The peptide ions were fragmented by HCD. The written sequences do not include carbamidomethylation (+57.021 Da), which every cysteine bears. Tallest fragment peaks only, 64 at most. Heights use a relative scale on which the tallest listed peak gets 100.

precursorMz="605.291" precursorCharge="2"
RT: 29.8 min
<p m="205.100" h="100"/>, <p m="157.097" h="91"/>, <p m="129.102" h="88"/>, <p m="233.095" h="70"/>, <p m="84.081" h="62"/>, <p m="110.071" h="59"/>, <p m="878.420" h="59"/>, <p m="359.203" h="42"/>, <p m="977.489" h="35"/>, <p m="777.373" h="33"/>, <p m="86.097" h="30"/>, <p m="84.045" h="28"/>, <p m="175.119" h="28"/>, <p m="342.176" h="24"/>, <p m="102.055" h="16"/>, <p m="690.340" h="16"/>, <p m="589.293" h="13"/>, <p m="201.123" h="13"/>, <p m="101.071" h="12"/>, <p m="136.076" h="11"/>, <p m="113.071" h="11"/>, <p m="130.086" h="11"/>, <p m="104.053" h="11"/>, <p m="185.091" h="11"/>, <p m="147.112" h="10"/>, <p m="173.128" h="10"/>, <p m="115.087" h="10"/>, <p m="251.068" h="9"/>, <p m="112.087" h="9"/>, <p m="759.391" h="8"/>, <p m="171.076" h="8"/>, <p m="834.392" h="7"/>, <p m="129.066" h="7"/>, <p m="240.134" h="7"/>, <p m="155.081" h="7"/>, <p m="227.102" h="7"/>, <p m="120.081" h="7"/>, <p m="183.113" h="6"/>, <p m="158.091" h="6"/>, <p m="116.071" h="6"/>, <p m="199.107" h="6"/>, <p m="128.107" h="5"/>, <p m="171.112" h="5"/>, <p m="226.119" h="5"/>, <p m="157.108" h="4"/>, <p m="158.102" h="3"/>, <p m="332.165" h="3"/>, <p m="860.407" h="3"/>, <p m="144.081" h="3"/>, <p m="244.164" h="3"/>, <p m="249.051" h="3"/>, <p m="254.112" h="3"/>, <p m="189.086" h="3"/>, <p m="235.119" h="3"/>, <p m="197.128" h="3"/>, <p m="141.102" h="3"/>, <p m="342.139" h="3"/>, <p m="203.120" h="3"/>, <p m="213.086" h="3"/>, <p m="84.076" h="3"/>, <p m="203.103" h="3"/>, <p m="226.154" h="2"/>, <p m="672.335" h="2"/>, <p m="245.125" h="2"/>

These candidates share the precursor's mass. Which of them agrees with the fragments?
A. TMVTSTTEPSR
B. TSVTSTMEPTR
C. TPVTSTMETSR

A
Count of matched b and y ions: 9 for A, 2 for B and 2 for C.

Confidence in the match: very high
Annotation:
205.100 a2
157.097 internal PS-CO
233.095 b2
878.420 y8
359.203 y3
977.489 y9
777.373 y7
84.045 E-H2O immonium
175.119 y1
342.176 y3-NH3
102.055 E immonium
690.340 y6
589.293 y5
201.123 internal VT
104.053 M immonium
185.091 internal PS
173.128 internal VT-CO
112.087 R-NH3 immonium
171.076 internal TS-H2O
227.102 internal EP
183.113 internal VT-H2O
158.091 y1-NH3
199.107 internal EP-CO
157.108 y1-H2O
158.102 internal PS-CO 13C
332.165 b3
860.407 y8-H2O
189.086 internal TS
203.103 internal TT
672.335 y6-H2O
245.125 y2-NH3